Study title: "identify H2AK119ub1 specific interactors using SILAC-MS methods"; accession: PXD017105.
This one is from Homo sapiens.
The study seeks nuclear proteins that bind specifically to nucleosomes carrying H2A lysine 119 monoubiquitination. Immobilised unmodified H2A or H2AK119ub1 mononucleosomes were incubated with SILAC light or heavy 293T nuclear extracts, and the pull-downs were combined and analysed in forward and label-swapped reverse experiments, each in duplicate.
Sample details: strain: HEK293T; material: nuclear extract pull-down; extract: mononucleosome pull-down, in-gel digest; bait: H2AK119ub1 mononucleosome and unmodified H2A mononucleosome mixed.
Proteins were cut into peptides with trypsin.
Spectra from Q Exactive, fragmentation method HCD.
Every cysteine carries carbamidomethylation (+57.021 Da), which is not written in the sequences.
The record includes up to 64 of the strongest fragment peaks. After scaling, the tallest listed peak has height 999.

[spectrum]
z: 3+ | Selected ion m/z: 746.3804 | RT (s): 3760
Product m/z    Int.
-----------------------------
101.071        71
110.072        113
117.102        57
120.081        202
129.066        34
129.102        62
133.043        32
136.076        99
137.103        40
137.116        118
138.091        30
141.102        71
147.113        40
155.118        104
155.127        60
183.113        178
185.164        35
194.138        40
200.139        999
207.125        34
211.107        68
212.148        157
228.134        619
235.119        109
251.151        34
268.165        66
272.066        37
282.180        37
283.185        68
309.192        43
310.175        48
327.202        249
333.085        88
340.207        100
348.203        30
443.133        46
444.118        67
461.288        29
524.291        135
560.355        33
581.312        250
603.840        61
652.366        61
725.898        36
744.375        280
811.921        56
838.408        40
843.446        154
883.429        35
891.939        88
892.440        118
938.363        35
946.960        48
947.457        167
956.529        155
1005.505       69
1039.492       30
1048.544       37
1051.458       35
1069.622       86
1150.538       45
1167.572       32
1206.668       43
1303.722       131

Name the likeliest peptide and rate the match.
NLVQCGDFPHLLVYGPSGAGK(+8), very strong, 99%

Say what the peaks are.
Q immonium = 101.071; H immonium = 110.072; F immonium = 120.081; GA internal = 129.066; C(cam) immonium = 133.043; Y immonium = 136.076; y1-18 = 137.116; y1 = 155.127; y2-18 = 194.138; a2 = 200.139; PH-28 internal = 207.125; b2-17 = 211.107; y2 = 212.148; b2 = 228.134; PH internal = 235.119; HL internal = 251.151; y3 = 283.185; b3-18 = 309.192; b3-17 = 310.175; b3 = 327.202; CGD internal = 333.085; y4 = 340.207; PHL internal = 348.203; PHLL internal = 461.288; y6 = 524.291; PHLLV internal = 560.355; y7 = 581.312; y12(2+) = 603.840; y13(2+) = 652.366; y14(2+) = 725.898; y8 = 744.375; y16(2+) = 811.921; y9 = 843.446; y17-17(2+) = 883.429; y17(2+) = 891.939; y17(2+)+i = 892.440; y18-18(2+) = 946.960; y18-17(2+) = 947.457; y10 = 956.529; y19(2+) = 1005.505; y11 = 1069.622; y12 = 1206.668; y13 = 1303.722

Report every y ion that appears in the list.
y1, y2, y3, y4, y6, y7, y8, y9, y10, y11, y12, y13, y14, y16, y17 and y19.

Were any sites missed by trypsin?
The peptide contains none.